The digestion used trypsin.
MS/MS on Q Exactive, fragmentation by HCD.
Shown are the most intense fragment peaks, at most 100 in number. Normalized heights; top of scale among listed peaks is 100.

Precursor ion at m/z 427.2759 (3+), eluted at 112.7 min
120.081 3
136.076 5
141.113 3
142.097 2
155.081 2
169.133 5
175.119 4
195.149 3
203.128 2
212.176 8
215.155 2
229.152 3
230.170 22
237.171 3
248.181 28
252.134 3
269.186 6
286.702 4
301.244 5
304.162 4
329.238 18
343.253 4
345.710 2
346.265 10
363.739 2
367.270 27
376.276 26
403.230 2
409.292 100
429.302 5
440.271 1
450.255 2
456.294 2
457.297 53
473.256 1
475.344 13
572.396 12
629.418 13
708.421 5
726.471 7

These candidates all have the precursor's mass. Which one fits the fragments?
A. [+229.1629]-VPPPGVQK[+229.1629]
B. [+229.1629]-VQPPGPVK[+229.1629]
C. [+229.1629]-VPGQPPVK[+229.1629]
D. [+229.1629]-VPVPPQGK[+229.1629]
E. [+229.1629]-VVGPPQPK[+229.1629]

Pick B, [+229.1629]-VQPPGPVK[+229.1629]. The counts of b and y ions that match are 2 for A, 10 for B, 6 for C, 2 for D and 3 for E.

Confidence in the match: 0.99
Peak assignments: {"y1": 376.276, "y2": 475.344, "y3": 572.396, "y3^2+": 286.702, "y4": 629.418, "y5": 726.471, "y5^2+": 363.739, "b1": 329.238, "b2": 457.297, "b5": 708.421, "b2-17": 440.271, "a1": 301.244, "a2": 429.302, "internal PPG": 252.134, "intact tag": 230.170}